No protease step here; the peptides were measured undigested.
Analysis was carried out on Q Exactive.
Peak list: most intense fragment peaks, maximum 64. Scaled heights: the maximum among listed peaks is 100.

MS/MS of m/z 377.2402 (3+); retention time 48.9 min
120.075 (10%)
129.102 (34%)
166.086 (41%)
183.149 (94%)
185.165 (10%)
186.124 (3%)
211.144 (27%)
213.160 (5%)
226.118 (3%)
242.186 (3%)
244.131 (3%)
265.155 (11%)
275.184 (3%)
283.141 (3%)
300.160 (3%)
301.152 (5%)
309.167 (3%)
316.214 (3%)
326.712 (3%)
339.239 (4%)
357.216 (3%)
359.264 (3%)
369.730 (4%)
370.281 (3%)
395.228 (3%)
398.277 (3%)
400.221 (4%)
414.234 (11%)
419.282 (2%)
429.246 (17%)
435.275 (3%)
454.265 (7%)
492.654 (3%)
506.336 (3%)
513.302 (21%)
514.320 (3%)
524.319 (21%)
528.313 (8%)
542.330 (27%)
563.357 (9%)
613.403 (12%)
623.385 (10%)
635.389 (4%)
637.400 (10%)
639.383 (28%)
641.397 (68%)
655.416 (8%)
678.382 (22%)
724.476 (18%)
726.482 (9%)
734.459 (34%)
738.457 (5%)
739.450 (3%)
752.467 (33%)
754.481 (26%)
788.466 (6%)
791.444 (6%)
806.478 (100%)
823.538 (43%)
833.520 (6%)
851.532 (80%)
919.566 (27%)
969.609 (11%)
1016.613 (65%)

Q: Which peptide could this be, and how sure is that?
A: LPIKDGKLVF [near certain]

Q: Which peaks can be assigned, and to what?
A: y1 at 166.086; a2 at 183.149; LV-CO internal at 185.165; GK internal at 186.124; b2 at 211.144; LV internal at 213.160; IK internal at 242.186; KD internal at 244.131; y2 at 265.155; KDG internal at 301.152; PIK internal at 339.239; IKD internal at 357.216; y7-NH3^2 at 395.228; GKLV internal at 398.277; IKDG internal at 414.234; KDGK internal at 429.246; PIKD internal at 454.265; y4 at 506.336; y5 at 563.357; PIKDGK internal at 639.383; y6 at 678.382; a7 at 724.476; b7-H2O at 734.459; b7 at 752.467; y7-H2O at 788.466; y7 at 806.478; y8 at 919.566; y9 at 1016.613

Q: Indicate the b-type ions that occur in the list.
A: b2 and b7.

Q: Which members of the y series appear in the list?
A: y1, y2, y4, y5, y6, y7, y8 and y9.